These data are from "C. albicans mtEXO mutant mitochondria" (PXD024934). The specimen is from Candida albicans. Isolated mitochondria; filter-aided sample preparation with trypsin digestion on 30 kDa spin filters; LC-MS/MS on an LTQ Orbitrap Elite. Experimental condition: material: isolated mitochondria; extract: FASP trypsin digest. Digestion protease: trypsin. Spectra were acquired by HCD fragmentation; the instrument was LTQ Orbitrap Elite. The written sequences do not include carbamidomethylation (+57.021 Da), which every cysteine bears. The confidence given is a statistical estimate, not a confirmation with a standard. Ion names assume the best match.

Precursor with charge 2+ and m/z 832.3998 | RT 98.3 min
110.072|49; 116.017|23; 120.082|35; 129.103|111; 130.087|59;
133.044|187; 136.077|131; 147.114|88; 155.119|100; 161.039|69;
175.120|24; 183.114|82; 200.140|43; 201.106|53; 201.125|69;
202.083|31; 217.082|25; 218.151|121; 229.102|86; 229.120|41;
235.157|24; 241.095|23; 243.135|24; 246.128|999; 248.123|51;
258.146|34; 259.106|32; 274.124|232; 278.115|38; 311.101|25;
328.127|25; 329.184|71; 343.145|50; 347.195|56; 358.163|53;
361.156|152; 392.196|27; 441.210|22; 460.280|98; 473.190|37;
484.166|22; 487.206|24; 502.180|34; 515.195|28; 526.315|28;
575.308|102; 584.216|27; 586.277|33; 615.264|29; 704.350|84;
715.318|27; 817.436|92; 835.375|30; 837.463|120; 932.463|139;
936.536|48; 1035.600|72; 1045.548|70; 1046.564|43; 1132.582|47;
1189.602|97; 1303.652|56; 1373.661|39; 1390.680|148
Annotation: 147.114 [y1], 218.151 [y2], 347.195 [y3], 460.280 [y4], 575.308 [y5], 704.350 [y6], 817.436 [y7], 932.463 [y8], 1045.548 [y9], 1132.582 [y10], 1189.602 [y11], 1303.652 [y12], 1390.680 [y13], 274.124 [b2], 361.156 [b3], 129.103 [y1-H2O], 130.087 [y1-NH3], 200.140 [y2-H2O], 201.125 [y2-NH3], 329.184 [y3-H2O], 1373.661 [y13-NH3], 343.145 [b3-H2O], 515.195 [b5-NH3], 715.318 [b7-NH3], 133.044 [a1], 246.128 [a2], 202.083 [SN internal], 229.120 [ID internal], 241.095 [SNG-H2O internal], 243.135 [LE internal], 258.146 [GSI internal], 259.106 [SNG internal], 358.163 [DLE internal], 473.190 [DLED internal], 487.206 [EDLE internal]
Putative peptide: CLSNGSIDLEDLEAK, 0.99
Monoisotopic mass: 1662.7771 Da
Precursor mass error: +4.8 ppm
Backbone bonds with an ion: 13 of 14
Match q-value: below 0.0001
From protein: Glycine cleavage system P protein (GCV2, A0A1D8PE97)
Protein positions: 653-667
Taxon: Candida albicans
Observed mass: 1662.785 Da
Residues the ladder does not order: C1-L2